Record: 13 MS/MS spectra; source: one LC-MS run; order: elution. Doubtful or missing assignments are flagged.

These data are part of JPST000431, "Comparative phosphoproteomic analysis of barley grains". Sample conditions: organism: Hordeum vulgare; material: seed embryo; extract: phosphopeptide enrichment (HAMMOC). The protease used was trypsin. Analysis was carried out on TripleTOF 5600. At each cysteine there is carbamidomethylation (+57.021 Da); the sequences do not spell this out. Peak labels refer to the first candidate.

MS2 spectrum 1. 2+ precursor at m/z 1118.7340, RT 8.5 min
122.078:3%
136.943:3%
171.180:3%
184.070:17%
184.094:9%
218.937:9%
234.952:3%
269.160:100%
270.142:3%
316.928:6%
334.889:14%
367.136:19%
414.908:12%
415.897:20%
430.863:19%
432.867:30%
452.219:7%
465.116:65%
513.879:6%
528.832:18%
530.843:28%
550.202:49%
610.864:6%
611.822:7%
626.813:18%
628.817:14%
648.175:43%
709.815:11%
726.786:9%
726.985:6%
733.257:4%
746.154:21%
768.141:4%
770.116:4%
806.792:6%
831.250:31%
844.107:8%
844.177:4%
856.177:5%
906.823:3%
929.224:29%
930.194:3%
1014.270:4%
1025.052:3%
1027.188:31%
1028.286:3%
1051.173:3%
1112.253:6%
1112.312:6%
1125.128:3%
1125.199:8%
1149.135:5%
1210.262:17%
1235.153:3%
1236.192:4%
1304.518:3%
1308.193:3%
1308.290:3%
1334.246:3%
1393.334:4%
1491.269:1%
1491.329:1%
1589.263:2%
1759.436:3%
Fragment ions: -
Candidate: no confident match
Measured neutral mass: 2235.453 Da

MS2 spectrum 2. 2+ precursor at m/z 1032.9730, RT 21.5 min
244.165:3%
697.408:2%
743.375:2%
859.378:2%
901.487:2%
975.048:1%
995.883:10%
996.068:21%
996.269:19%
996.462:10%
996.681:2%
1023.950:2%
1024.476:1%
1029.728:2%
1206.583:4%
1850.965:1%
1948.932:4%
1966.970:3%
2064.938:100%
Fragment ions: y2 +PK = 244.165 | y12 = 1206.583 | b8 = 859.378 | parent-18^2 = 1023.950 | parent-17^2 = 1024.476 | parent = 2064.938
Candidate: LSSS[+79.9663]PHGIPTGSS[+79.9663]PIGSVPK
P(correct): 0.20
Also possible: LSSS[+79.9663]PHGIPTGSSPIGS[+79.9663]VPK, probability 0.10; LS[+79.9663]SSPHGIPTGSS[+79.9663]PIGSVPK, probability 0.05; LSSS[+79.9663]PHGIPTGS[+79.9663]SPIGSVPK, probability 0.05
Measured neutral mass: 2063.931 Da

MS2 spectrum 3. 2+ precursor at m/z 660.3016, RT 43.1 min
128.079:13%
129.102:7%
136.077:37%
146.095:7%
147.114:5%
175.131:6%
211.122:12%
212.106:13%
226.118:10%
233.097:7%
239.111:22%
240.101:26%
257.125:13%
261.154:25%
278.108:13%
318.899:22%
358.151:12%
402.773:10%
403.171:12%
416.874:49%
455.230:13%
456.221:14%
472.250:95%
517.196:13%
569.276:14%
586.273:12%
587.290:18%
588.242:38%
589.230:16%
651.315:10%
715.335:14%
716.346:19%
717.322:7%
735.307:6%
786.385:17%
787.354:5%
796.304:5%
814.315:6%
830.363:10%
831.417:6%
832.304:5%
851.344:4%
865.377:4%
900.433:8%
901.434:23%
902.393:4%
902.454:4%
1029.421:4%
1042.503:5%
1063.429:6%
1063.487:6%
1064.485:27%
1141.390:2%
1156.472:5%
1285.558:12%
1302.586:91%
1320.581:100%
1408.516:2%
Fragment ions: y1 +K = 147.114 | y2 +N = 261.154 | y4 +PN = 472.250 | y6 +EN = 715.335 | y7 +A = 786.385 | y8 +N = 900.433 | y9 +Y = 1063.487 | b2 +QQ = 257.125 | y1-18 = 129.102 | y4-17 = 455.230 | y5-17 = 569.276 | b2-18 = 239.111 | b2-17 = 240.101 | b4-17 = 517.196 | b5-17 = 588.242 | b10-17 = 1156.472 | imm(Y) = 136.077
Candidate: QQYNAENPNNK
P(correct): 0.99
Mass error: -1.2 ppm
Measured neutral mass: 1318.589 Da

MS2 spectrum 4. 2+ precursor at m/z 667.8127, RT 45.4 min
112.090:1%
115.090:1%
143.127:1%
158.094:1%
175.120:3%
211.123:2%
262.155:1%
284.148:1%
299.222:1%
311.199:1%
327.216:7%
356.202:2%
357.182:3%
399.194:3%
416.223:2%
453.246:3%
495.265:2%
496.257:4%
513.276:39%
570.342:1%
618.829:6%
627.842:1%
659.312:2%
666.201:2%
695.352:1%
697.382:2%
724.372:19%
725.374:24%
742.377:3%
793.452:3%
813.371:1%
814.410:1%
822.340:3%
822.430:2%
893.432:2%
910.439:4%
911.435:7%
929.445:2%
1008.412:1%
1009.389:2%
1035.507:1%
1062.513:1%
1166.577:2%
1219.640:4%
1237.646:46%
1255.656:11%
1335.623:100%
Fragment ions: y1 +R = 175.120 | y2 +S = 262.155 | y4 +PG = 416.223 | y5 +P = 513.276 | y10 = 1008.412 | b3 +VAR = 327.216 | b8 = 822.340 | y1-17 = 158.094 | y4-17 = 399.194 | y5-18 = 495.265 | y5-17 = 496.257 | y9-98 = 813.371 | y10-98 = 910.439 | b8-98 = 724.372 | b12-98 = 1062.513 | a3 = 299.222 | parent-98^2 = 618.829 | parent-17^2 = 659.312
Candidate: VARPSSGS[+79.9663]PPGSR
P(correct): 0.90
Also possible: VARPSS[+79.9663]GSPPGSR, probability 0.05
Mass error: -2.3 ppm
Measured neutral mass: 1333.611 Da

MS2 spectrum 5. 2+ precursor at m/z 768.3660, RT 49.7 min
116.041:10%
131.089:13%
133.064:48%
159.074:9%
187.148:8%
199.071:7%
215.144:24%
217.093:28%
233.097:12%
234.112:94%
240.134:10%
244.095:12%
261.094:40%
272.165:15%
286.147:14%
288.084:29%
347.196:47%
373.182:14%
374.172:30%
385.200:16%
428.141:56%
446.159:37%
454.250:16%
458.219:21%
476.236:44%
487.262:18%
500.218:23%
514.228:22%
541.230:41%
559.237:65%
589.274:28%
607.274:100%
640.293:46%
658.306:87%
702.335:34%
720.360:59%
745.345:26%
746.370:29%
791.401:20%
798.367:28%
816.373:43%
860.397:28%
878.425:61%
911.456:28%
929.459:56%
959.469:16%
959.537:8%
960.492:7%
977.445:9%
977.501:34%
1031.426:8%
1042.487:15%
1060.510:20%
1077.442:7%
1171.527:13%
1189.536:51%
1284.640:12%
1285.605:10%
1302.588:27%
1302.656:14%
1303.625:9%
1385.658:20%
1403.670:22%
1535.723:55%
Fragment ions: y2 +TN = 234.112 | y3 +L = 347.196 | y4 +E = 476.236 | y5 +M = 607.274 | y6 +I = 720.360 | y7 +A = 791.401 | y8 +S = 878.425 | y9 +V = 977.501 | b2 +SA = 159.074 | b5 +DGD = 446.159 | b6 +I = 559.237 | b7 +V = 658.306 | b8 +S = 745.345 | b9 +A = 816.373 | b10 +I = 929.459 | b11 +M = 1060.510 | b12 +E = 1189.536 | b14 +LT = 1403.670 | y4-18 = 458.219 | y5-18 = 589.274 | y9-18 = 959.469 | b5-18 = 428.141 | b6-18 = 541.230 | b7-18 = 640.293 | b9-18 = 798.367 | b10-18 = 911.456 | b11-18 = 1042.487 | b12-18 = 1171.527 | b14-18 = 1385.658 | parent = 1535.723 | internal ADG = 244.095 | internal DGD = 288.084 | internal IMEL = 487.262
Candidate: SADGDIVSAIMELTN
P(correct): 0.99
Mass error: -0.7 ppm
Measured neutral mass: 1534.717 Da

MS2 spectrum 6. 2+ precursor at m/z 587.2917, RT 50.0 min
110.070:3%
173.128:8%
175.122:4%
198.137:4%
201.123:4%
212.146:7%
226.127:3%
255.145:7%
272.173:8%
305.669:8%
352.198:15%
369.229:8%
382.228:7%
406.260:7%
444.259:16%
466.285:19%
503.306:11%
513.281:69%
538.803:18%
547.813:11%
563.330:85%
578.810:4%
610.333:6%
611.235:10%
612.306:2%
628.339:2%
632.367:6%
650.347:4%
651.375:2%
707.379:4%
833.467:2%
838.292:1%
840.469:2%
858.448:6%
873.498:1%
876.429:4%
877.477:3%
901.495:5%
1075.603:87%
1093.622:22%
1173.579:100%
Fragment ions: y1 +R = 175.122 | y2 +P = 272.173 | y3 +P = 369.229 | y4 +P = 466.285 | y5 +P = 563.330 | b2 +SI = 201.123 | b4 +SR = 444.259 | y2-17 = 255.145 | y3-17 = 352.198 | y6-98 = 632.367 | b5-98 = 513.281 | b6-98 = 610.333 | b6-98^2 = 305.669 | b7-98 = 707.379 | b9-98 = 901.495 | a2 = 173.128 | parent = 1173.579
Candidate: SISRS[+79.9663]PPPPR
P(correct): 0.99
Mass error: -1.3 ppm
Measured neutral mass: 1172.569 Da

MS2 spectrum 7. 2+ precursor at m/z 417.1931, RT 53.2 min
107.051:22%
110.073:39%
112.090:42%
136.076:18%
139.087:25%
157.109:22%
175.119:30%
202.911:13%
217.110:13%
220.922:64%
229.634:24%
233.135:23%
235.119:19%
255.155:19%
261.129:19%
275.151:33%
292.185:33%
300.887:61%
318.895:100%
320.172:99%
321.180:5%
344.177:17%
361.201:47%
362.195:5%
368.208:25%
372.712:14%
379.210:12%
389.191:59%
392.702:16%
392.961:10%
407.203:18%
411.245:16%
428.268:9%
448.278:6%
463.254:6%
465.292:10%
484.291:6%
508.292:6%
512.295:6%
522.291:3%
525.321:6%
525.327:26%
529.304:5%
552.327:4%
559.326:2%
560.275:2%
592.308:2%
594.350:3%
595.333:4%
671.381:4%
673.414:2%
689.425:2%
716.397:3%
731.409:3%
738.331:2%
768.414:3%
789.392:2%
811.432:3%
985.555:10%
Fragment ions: -
Candidate: none found
Measured neutral mass: 832.372 Da

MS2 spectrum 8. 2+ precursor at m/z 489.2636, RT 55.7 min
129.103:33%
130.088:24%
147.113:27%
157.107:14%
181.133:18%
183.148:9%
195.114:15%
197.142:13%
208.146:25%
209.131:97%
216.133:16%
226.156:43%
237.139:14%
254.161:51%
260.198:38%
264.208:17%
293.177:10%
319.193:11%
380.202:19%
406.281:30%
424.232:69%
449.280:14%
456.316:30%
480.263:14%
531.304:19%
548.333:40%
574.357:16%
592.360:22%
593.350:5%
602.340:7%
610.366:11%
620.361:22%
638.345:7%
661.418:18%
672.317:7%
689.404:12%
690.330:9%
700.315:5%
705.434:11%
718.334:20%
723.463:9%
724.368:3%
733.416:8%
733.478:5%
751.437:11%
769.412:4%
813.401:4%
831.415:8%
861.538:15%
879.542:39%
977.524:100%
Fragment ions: y1 +K = 147.113 | y2 +L = 260.198 | y4 +PV = 456.316 | y6 +TS[+79.9663] = 724.368 | b2 +RP = 254.161 | b6 = 718.334 | b7 +L = 831.415 | y1-18 = 129.103 | y1-17 = 130.088 | b2-17 = 237.139 | b4-98 = 424.232 | b6-98 = 620.361 | b6-18 = 700.315 | b7-18 = 813.401 | parent-18^2 = 480.263 | parent = 977.524
Candidate: RPTS[+79.9663]PVLK
P(correct): 0.85
Also possible: RPT[+79.9663]SPVLK, probability 0.10
Mass error: +2.0 ppm
Measured neutral mass: 976.513 Da

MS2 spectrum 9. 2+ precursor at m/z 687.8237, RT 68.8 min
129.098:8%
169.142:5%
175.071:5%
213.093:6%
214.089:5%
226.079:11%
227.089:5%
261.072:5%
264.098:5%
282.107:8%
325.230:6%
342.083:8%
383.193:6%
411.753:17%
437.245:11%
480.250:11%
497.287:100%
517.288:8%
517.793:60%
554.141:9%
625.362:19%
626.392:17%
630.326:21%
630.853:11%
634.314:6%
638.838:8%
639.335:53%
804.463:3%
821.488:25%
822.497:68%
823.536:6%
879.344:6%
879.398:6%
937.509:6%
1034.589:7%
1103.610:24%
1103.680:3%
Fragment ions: y4 = 497.287 | y5 +K = 625.362 | y7 +PV = 821.488 | y9^2 +PD = 517.288 | b2 +SS = 175.071 | b5 +S[+79.9663]PD = 554.141 | y3-17 = 383.193 | y4-17 = 480.250 | y7-17 = 804.463 | parent-98^2 = 638.838
Candidate: SSS[+79.9663]PDPVKPPQR
P(correct): 0.60
Also possible: S[+79.9663]SSPDPVKPPQR, probability 0.20; SS[+79.9663]SPDPVKPPQR, probability 0.10
Measured neutral mass: 1373.633 Da

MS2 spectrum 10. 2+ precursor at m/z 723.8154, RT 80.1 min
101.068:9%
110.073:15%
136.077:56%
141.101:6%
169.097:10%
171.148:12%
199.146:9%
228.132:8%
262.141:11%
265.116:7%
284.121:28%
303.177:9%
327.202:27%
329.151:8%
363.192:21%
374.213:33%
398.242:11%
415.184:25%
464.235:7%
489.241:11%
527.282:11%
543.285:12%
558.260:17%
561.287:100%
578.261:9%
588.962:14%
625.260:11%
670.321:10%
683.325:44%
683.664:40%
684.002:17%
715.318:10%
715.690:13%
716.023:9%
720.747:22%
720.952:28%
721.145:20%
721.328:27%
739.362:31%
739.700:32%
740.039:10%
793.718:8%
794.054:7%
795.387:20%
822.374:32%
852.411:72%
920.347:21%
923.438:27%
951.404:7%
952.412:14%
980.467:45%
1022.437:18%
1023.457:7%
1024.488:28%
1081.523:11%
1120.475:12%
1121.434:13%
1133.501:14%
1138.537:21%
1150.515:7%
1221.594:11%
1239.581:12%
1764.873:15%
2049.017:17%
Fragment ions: y3 +GAR = 303.177 | y4 +A = 374.213 | y5 +D = 489.241 | y8 +TYS[+79.9663] = 920.347 | b2 +VV = 199.146 | b3 +Q = 327.202 | b4 +A = 398.242 | b5 +E = 527.282 | y6-98 = 558.260 | y7-98 = 721.328 | y8-98 = 822.374 | y9-98 = 951.404 | y11-98 = 1150.515 | a2 = 171.148 | imm(Y) = 136.077
Candidate: VVQAETYS[+79.9663]DAGAR
P(correct): 0.98
Mass error: -1.8 ppm
Measured neutral mass: 1445.616 Da
Looks chimeric with: HGTAHTGPHGHHRPAAAAPADPAYTGTGAGAYPTTDK/5 at m/z 724.35, with y2 = 262.141 | y4 = 464.235 | y5 = 561.287 | y7 = 795.387 | y8 = 852.411 | y10 = 980.467 | y12 = 1138.537 | y13 = 1239.581

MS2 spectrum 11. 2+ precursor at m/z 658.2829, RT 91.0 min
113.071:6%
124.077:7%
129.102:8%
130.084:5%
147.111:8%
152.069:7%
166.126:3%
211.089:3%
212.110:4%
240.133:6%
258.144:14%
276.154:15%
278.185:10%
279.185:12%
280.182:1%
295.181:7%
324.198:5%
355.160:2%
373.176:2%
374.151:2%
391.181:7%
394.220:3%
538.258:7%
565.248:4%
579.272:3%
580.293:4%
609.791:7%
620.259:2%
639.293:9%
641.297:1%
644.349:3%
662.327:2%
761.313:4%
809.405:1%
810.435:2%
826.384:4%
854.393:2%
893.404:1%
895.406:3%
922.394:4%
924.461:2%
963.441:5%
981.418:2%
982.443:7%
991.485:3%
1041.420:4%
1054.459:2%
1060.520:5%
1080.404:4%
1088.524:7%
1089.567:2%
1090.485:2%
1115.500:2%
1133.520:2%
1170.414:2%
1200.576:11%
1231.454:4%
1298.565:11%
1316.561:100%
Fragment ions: -
Candidate: not identified
Measured neutral mass: 1314.551 Da

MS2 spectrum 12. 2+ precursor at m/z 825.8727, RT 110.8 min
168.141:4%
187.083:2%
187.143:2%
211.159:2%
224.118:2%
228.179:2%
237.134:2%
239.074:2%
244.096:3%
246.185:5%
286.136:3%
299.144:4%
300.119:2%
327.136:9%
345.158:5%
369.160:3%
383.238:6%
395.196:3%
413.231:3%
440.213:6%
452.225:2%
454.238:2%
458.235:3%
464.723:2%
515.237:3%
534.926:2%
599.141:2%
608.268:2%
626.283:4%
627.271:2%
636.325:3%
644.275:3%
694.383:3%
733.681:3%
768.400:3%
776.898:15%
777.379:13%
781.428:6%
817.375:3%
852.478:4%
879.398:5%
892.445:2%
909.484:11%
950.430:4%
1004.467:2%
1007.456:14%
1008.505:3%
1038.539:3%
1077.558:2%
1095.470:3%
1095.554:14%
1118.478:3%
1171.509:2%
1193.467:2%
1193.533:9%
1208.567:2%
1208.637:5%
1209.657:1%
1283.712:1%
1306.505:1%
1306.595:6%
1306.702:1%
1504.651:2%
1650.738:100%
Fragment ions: y2 +VK = 246.185 | y3 +H = 383.238 | y7 = 879.398 | y8 +A = 950.430 | y9 +G = 1007.456 | y11 +GE = 1193.533 | y12 +L = 1306.595 | b3 +GDA = 244.096 | b6 +TLG = 515.237 | b15 = 1504.651 | y6-98 = 694.383 | y7-98 = 781.428 | y9-98 = 909.484 | y10-98 = 1038.539 | y10-18 = 1118.478 | y11-98 = 1095.554 | y12-98 = 1208.637 | b4-18 = 327.136 | b5-18 = 440.213 | b7-18 = 626.283 | parent-98^2 = 776.898 | parent-17^2 = 817.375 | parent = 1650.738 | internal HV = 237.134
Candidate: GDATLGEGASES[+79.9663]LHVK
P(correct): 0.70
Also possible: GDATLGEGAS[+79.9663]ESLHVK, probability 0.25
Measured neutral mass: 1649.731 Da

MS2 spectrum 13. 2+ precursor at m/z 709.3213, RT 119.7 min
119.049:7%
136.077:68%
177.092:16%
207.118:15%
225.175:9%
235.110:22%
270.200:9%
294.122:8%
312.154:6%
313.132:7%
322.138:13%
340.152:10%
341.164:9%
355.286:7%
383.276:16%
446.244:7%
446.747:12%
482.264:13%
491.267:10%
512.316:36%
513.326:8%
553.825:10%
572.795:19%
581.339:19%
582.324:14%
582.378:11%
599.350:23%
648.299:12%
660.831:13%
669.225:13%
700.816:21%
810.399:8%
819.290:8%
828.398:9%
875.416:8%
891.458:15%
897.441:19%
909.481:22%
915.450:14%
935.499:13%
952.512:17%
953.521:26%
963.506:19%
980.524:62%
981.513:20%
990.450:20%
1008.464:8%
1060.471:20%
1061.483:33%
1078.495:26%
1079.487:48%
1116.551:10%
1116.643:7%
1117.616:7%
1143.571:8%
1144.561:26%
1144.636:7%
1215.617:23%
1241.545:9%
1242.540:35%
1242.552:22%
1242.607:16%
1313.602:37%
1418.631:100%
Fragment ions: y3 +YAS = 340.152 | y8 = 819.290 | b3 +RLL = 383.276 | b4 +E = 512.316 | b5 +S = 599.350 | b10 = 1078.495 | b11 +Y = 1241.545 | y3-18 = 322.138 | b5-18 = 581.339 | b5-17 = 582.324 | b9-98 = 909.481 | b10-98 = 980.524 | b10-18 = 1060.471 | b10-17 = 1061.483 | b11-98 = 1143.571 | b12-17^2 = 648.299 | a3 = 355.286 | parent-17^2 = 700.816 | imm(Y) = 136.077
Candidate: RLLESPSGS[+79.9663]AYAS
P(correct): 0.50
Also possible: RLLESPS[+79.9663]GSAYAS, probability 0.50
Measured neutral mass: 1416.628 Da